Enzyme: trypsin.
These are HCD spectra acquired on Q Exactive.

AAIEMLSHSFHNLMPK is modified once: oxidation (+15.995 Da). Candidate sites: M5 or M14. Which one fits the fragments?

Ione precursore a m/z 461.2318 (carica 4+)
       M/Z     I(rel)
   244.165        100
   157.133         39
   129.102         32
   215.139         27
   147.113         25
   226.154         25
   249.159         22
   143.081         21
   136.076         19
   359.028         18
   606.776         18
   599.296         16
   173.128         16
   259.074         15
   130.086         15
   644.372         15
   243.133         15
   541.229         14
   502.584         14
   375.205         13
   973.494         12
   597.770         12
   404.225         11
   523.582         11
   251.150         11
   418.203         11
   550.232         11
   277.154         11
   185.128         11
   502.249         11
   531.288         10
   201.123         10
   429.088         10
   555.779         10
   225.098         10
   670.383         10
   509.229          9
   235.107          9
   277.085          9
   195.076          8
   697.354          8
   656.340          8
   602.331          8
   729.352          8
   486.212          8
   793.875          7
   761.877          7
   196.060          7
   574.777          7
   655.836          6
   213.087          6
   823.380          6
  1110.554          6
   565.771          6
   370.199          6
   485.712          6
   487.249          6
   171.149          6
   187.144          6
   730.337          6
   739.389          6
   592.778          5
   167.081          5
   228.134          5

The location is M5: AAIEM(+15.99)LSHSFHNLMPK. Ion evidence (y3+ at 375.205, y10++ at 599.296 and y8+ at 973.494) fits M5, not M14.

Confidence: high, 99%
Fragment ions: 244.165 -> y2+ | 129.102 -> y1-H2O+ | 147.113 -> y1+ | 226.154 -> y2-H2O+ | 143.081 -> b2+ | 599.296 -> y10++ | 130.086 -> y1-NH3+ | 375.205 -> y3+ | 973.494 -> y8+ | 555.779 -> y9++ | 697.354 -> y12-CH4SO++ | 656.340 -> y11++ isotope | 602.331 -> y5+ | 729.352 -> y12++ | 486.212 -> SFHN internal | 793.875 -> y13++ | 761.877 -> y13-CH4SO++ | 655.836 -> y11++ | 1110.554 -> y9+ | 370.199 -> y6++ | 487.249 -> y8++ | 739.389 -> y6+